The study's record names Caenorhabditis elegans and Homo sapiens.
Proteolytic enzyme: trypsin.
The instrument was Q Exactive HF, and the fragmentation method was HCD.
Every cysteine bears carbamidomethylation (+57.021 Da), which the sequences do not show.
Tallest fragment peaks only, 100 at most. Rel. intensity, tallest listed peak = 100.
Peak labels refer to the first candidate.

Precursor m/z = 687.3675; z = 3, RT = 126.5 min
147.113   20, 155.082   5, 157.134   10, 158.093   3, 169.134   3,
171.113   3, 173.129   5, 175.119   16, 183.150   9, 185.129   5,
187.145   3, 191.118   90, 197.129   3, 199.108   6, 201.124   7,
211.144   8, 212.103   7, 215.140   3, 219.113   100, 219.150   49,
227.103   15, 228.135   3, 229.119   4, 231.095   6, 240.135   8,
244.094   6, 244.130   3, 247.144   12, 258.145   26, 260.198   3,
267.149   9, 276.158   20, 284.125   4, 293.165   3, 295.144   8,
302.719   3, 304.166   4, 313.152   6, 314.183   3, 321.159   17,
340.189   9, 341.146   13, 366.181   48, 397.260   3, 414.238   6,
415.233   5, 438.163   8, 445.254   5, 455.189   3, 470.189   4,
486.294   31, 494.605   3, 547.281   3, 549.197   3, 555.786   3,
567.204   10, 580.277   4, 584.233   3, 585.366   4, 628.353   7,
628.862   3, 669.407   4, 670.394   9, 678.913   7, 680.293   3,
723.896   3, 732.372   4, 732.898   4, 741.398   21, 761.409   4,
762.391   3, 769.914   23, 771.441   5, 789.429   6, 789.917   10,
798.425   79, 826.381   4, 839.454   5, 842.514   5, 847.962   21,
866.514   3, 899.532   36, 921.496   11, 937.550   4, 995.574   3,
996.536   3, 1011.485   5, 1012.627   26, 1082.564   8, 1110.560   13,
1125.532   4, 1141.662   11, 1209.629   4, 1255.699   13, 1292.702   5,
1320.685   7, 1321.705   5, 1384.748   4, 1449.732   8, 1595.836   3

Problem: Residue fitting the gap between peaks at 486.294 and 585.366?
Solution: A residue mass of 99.068, that of valine (V), matches the observed gap of 99.072.

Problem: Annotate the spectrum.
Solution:
mz,ion
219.113,b2
191.118,a2
798.425,y15++
219.150,FV-CO internal
366.181,b3
899.532,y8
486.294,y4
258.145,y2-H2O
1012.627,y9
769.914,y14++
741.398,y13++
847.962,y16++
147.113,y1
276.158,y2
227.103,PE internal
1255.699,y11
341.146,PEN internal
247.144,FV internal
921.496,y17++
1141.662,y10
789.917,y15-NH3++
340.189,PIE internal
267.149,FF-CO internal
183.150,PI-CO internal
211.144,PI internal
295.144,FF internal
628.353,y11++
212.103,GGP internal
199.108,PE-CO internal
789.429,y15-H2O++
244.094,EN internal
155.082,GP internal
839.454,y16-NH3++
842.514,y7
732.898,y13-NH3++
284.125,GPE internal
761.409,y14-NH3++
470.189,PENE internal
1384.748,y12
585.366,y5
304.166,FVG internal
1595.836,y15
171.113,LG internal
169.134,VP-CO internal
197.129,VP internal

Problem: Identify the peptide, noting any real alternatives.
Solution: AFFVGGPENELGTRVPIEK
Certainty: 0.99

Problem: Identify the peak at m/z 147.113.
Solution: Ion y1 is the peak at m/z 147.113: the last residue (K), charge 1+.

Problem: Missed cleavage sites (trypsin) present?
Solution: Missed cleavage count: 1; located after R14.

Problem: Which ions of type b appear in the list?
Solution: b2 and b3.

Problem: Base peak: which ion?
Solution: m/z 219.113 is due to b2, that is, the first 2 residues (AF), charge 1+.